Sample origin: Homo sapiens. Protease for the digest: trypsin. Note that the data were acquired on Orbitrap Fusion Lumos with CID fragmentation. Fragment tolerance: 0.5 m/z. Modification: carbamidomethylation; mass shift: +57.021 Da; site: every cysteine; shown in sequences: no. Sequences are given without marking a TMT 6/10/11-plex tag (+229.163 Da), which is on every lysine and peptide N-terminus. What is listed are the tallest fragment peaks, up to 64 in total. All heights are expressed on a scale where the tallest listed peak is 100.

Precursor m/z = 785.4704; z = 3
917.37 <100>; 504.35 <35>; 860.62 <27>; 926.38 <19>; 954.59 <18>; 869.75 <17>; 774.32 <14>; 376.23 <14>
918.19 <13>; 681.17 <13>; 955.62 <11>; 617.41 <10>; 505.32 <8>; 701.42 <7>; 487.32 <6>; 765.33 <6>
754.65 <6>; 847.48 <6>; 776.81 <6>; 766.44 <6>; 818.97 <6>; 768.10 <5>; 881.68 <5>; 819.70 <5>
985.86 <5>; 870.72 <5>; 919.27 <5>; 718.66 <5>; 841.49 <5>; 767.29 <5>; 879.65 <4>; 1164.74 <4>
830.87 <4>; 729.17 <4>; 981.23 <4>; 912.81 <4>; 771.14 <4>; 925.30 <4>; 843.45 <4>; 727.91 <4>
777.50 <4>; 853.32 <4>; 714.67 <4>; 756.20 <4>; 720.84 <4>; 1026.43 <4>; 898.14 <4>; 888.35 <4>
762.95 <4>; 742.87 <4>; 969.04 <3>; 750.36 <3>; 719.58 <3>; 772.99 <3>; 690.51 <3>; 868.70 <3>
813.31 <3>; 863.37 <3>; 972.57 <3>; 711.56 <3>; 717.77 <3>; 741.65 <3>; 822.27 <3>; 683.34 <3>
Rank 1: GLVDNILPLTLEETIQK
Estimated confidence: very strong, 99%
PTMs: only the fixed ones; Theoretical neutral mass: 2353.3874 Da; Mass error: +0.8 ppm; Protein: SUMO-specific isopeptidase USPL1 (USPL1, Q5W0Q7); Residues: 578-594; Organism: Homo sapiens; Neutral mass: 2353.389 Da; Residues whose order the peaks leave open: G1-I6, P8-L9, T10-E12
Fragment annotation:
y1: 376.23
y2: 504.35
y3: 617.41
y5: 847.48
b6: 841.49
b7: 954.59
b9: 1164.74
b13++: 818.97
b14++: 869.75
b15++: 926.38
y2-NH3: 487.32
b11-H2O++: 681.17
b14-H2O++: 860.62
b15-H2O++: 917.37
y2 isotope: 505.32
b7 isotope: 955.62